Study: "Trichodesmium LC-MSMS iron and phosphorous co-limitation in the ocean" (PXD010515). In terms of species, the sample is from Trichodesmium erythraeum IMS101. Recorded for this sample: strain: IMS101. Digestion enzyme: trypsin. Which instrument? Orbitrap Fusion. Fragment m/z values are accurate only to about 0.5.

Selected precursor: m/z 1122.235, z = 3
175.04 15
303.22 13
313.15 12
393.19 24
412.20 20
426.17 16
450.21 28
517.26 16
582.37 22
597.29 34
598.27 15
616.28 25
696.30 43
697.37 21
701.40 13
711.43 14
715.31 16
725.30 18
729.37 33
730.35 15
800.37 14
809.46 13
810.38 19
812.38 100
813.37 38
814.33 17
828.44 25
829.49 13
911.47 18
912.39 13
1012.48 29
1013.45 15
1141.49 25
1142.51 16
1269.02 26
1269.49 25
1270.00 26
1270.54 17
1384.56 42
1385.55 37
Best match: ALVGALGFVPPVVGMDLSQEGGEETVSQFFQR
Chance of being right: 90%
Mods: none | Intensity explained: 71% | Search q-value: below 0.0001 | Source protein: Coproporphyrinogen III oxidase (Tery_2218, Q112X7) | Position in protein: 124-155 | Taxon: Trichodesmium erythraeum | Neutral mass: 3363.683 Da | Residues whose order the peaks leave open: A1-A5, L6-G7, P10-E20
Fragment ions:
y1	175.04
y2	303.22
y3	450.21
y4	597.29
y5	725.30
y6	812.38
y7	911.47
y8	1012.48
y9	1141.49
y10	1270.54
y12	1384.56
y23^2+	1269.02
b5	412.20
b7	582.37
b8	729.37
b9	828.44
b8-H2O	711.43
a4	313.15
a8	701.40
y4 M+1	598.27
b8 M+1	730.35
y6 M+1	813.37
b9 M+1	829.49
y7 M+1	912.39
y8 M+1	1013.45
y9 M+1	1142.51
y12 M+1	1385.55